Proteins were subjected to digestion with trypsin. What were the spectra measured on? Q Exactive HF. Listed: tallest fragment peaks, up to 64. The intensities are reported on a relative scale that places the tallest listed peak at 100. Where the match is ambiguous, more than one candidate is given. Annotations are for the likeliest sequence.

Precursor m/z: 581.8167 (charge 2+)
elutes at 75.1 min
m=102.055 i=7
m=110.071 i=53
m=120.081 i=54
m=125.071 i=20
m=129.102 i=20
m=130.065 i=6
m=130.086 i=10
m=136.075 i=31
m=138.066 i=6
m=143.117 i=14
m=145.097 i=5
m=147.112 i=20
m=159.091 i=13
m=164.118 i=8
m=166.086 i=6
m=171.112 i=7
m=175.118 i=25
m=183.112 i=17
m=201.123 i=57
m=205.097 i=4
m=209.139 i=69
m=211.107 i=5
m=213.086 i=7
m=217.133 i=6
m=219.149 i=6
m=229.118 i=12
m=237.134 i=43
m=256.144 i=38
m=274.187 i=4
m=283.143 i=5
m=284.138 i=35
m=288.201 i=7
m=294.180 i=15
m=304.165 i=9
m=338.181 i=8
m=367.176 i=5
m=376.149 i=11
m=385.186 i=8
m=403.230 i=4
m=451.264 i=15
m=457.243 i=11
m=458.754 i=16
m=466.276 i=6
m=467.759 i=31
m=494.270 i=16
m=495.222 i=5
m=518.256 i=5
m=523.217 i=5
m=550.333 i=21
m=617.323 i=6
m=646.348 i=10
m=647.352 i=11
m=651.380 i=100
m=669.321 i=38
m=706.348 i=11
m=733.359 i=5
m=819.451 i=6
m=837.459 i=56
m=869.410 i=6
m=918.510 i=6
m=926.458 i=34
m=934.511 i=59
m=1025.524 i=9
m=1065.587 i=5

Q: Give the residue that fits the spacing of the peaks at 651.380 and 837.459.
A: Observed 186.079, residue mass 186.079, matched to tryptophan (W).

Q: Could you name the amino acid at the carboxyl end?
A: Arginine [R].

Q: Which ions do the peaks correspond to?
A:
y1+ 175.12
y2+ 338.18
y3+ 451.26
y4+ 550.33
y5+ 651.38
y6+ 837.46
y7+ 934.51
y7++ 467.76
b2+ 229.12
y6-H2O+ 819.45
y7-H2O++ 458.75
b2-H2O+ 211.11
a1+ 102.06
a2+ 201.12
int. PWT-H2O 367.18
int. PWT 385.19
immonium Y 136.08
immonium W 159.09

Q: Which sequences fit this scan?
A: EVPWTVLYR (0.99)
Probably mixed in: HVSGIPDYFK/2 at m/z 581.80, with y1+ 147.11, b2+ 237.13, y2+ 294.18, y3+ 457.24, b5+ 494.27, y5+ 669.32, b7+ 706.35, b8+ 869.41, y8+ 926.46, y9+ 1025.52